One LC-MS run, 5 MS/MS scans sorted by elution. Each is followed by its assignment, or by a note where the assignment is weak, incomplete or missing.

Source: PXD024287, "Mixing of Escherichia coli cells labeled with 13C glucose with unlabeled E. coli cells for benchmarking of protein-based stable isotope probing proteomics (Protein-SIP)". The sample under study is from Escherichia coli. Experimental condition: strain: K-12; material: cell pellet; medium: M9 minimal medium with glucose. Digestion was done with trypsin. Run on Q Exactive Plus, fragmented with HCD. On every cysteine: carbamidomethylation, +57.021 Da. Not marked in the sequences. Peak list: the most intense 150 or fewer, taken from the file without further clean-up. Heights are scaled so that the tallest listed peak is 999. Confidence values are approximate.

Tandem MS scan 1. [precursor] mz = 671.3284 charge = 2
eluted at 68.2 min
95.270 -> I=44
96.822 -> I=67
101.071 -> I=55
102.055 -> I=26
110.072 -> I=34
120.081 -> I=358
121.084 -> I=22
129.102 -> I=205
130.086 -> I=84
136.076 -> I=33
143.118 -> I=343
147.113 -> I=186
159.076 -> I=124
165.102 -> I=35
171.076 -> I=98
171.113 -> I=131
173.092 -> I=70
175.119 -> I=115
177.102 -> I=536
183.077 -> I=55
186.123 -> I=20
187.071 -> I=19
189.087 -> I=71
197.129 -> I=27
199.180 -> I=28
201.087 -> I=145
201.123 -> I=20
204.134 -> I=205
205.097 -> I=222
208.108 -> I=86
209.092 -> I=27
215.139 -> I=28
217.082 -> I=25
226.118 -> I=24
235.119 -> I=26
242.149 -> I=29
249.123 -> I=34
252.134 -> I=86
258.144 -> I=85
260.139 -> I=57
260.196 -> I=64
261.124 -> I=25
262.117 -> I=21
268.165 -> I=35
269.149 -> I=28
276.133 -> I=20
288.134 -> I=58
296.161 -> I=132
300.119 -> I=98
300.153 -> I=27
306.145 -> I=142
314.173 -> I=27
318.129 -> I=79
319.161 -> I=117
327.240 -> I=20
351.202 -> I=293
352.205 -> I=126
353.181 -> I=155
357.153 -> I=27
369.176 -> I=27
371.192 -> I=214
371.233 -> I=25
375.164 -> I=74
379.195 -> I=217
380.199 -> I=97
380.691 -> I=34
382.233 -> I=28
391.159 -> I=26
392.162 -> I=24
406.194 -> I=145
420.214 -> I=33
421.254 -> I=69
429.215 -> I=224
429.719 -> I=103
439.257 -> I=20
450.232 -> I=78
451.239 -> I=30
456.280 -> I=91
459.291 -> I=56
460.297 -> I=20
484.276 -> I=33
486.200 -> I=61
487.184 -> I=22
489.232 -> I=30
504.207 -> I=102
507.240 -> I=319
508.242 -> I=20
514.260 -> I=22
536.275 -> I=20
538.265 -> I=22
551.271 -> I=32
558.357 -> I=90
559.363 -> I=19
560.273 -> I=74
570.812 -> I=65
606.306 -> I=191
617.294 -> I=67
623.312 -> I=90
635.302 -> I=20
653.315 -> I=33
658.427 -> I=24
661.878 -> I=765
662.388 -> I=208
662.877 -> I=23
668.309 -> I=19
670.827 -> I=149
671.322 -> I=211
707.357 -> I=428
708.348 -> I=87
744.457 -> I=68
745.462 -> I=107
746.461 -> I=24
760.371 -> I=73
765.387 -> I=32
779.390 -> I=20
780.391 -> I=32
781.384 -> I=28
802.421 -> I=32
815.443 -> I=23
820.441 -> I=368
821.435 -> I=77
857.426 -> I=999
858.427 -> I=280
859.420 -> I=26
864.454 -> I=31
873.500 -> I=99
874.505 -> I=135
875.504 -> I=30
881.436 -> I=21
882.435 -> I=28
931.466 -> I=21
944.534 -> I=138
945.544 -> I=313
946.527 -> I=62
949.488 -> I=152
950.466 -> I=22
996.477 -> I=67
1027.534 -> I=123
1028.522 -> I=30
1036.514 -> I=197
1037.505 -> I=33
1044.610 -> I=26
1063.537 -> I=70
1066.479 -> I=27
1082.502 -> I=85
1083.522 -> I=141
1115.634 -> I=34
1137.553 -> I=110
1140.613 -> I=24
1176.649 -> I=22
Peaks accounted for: no assignments
Candidate: not identified
Observed mass: 1340.642 Da
Several fragments fit a peptide of similar m/z: EALGLPHSDVFR (2+), giving y(1) (175.12), b(2) (201.09), b(3) (314.17), b(4) (371.19), y(3) (421.25), b(5) (484.28), y(5) (623.31), y(6) (760.37), y(7) (857.43), y(9) (1027.53), y(10) (1140.61)

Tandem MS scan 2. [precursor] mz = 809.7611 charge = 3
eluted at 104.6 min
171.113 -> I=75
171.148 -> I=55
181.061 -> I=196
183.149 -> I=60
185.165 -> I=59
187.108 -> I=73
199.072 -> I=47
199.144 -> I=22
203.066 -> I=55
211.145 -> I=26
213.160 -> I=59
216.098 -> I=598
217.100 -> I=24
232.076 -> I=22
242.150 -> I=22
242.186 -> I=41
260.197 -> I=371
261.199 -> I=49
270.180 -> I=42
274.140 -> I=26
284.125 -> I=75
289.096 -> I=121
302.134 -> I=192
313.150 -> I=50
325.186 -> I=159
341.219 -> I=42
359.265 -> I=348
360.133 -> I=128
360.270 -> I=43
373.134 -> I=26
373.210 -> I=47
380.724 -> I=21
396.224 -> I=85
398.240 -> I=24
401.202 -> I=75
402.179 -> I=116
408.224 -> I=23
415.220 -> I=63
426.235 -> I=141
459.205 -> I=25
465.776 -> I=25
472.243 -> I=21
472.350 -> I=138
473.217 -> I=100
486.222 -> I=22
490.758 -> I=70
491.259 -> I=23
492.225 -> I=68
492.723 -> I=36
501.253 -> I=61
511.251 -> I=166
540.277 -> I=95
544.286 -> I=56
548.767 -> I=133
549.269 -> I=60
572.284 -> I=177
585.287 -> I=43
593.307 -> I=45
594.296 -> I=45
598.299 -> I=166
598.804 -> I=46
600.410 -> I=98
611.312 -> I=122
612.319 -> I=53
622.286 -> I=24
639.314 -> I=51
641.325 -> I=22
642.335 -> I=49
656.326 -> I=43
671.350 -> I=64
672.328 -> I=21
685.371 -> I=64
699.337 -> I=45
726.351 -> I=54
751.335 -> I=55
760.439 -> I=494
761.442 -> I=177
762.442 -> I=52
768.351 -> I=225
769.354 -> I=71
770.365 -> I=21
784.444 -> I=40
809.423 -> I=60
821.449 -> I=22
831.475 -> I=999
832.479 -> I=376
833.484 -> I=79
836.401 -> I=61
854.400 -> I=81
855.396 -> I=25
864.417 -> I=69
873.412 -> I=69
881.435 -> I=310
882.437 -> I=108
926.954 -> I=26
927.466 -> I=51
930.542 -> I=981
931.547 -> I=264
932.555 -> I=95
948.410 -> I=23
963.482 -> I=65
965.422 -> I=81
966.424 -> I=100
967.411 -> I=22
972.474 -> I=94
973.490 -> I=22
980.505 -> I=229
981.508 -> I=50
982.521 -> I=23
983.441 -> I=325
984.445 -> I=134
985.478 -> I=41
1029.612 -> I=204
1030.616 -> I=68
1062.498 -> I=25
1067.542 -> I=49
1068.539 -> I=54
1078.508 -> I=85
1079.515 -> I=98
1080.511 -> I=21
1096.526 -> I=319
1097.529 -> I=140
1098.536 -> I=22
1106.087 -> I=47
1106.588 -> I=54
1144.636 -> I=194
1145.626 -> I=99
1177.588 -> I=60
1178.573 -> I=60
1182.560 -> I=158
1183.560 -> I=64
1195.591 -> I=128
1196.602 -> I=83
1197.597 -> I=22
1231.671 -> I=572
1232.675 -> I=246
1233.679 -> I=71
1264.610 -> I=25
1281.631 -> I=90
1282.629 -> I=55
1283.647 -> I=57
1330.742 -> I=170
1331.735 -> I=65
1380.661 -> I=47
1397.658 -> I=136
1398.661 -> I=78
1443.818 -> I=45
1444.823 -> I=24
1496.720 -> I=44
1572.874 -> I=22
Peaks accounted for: no assignments
Candidate: unassigned
Observed mass: 2426.261 Da

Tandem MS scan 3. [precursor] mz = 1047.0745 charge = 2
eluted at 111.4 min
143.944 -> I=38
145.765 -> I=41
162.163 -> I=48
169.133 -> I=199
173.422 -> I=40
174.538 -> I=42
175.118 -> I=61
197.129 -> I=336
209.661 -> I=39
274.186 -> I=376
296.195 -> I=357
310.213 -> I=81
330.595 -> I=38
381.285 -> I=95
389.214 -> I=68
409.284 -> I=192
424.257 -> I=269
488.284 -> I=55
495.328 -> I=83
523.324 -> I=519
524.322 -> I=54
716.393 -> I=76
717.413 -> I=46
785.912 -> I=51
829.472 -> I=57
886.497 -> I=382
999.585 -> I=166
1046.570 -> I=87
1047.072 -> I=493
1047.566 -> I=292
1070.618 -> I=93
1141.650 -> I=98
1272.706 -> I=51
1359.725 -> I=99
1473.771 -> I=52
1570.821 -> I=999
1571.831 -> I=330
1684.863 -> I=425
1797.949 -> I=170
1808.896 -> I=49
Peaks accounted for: y(1) +R (175.12), y(2) +V (274.19), y(3) +D (389.21), y(4) +V (488.28), y(6) +EV (716.39), y(7) +I (829.47), y(8) +G (886.50), y(9) +L (999.59), y(10) +A (1070.62), y(11) +A (1141.65), y(12) +M (1272.71), y(13) +S (1359.73), y(14) +N (1473.77), y(15) +P (1570.82), y(15)(2+) (785.91), y(16) +N (1684.86), y(17) +I (1797.95), b(2) +VP (197.13), b(3) +V (296.20), b(4) +I (409.28), b(5) +N (523.32), a(2) (169.13), a(4) (381.29), a(5) (495.33), prec(2+) (1047.07), int PVI (310.21), int PVIN (424.26), prec(2+) iso1 (1047.57), y(15) iso1 (1571.83)
Candidate: VPVINPNSMAALGIEVVDVR
Certainty: very high
Not ruled out: none
PTMs: none
Explained intensity: 93%
Observed mass: 2092.134 Da

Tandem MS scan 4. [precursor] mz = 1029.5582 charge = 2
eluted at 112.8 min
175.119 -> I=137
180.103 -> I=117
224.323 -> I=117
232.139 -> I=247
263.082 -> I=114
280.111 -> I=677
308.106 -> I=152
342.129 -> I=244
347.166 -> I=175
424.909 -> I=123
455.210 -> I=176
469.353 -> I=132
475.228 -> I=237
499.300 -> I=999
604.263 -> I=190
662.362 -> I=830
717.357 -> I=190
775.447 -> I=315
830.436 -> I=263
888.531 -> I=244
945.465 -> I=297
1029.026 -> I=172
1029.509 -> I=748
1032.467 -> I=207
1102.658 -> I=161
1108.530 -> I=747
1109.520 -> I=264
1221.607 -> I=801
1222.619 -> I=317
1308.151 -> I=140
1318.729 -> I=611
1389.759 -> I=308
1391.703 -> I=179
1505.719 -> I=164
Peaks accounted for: y(1) +R (175.12), y(4) +PVQ (499.30), y(5) +Y (662.36), y(6) +I (775.45), y(7) +L (888.53), y(9) +TL (1102.66), y(11) +SE (1318.73), y(12) +A (1389.76), int PED (342.13), int PEDL (455.21)
Candidate: ITPEDLASETLLIYPVQR
Certainty: high
Not ruled out: none
PTMs: none
Explained intensity: 37%
Observed mass: 2057.102 Da

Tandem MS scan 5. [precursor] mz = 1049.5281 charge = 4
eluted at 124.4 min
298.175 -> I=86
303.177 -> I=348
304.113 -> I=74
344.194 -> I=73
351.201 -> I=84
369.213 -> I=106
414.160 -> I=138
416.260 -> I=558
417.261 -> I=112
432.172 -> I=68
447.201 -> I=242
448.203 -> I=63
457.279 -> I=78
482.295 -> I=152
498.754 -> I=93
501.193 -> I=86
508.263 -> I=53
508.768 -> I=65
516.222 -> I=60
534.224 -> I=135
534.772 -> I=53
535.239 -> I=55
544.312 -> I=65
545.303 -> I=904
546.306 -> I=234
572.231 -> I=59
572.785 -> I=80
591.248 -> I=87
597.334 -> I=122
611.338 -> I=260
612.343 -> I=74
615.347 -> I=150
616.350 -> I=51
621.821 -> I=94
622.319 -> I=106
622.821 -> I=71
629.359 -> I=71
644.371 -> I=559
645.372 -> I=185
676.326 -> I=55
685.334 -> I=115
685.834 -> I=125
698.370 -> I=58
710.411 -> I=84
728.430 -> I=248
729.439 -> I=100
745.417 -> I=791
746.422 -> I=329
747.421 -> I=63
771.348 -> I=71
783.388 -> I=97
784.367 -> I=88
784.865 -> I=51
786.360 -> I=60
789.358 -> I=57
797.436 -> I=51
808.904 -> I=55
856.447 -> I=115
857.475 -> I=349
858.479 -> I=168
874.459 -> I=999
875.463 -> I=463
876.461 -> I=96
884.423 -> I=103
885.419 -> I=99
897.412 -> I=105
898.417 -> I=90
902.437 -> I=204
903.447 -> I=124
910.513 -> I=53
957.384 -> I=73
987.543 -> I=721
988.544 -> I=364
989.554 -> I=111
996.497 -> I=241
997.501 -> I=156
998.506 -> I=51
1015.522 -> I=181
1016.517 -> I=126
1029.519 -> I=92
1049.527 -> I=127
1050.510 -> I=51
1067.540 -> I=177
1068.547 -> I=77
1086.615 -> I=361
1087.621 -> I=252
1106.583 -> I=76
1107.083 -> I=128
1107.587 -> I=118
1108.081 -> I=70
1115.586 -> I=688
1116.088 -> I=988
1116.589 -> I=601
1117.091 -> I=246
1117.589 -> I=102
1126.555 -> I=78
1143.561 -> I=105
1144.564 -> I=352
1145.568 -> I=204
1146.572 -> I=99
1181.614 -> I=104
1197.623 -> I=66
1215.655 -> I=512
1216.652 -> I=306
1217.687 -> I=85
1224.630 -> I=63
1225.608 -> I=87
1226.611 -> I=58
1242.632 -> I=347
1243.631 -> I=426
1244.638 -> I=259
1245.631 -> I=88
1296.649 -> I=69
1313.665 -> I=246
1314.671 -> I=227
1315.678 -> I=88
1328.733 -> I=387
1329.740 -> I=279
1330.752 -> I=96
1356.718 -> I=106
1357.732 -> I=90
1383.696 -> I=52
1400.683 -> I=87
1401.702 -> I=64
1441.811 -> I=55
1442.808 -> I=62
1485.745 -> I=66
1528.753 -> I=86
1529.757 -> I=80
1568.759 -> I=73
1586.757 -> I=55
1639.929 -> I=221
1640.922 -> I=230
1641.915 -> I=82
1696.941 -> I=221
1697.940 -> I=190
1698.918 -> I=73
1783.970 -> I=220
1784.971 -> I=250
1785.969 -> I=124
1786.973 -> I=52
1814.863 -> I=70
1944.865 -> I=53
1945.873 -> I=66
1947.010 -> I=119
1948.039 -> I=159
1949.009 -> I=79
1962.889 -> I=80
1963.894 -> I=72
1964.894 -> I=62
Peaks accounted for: no assignments
Candidate: unknown
Observed mass: 4194.083 Da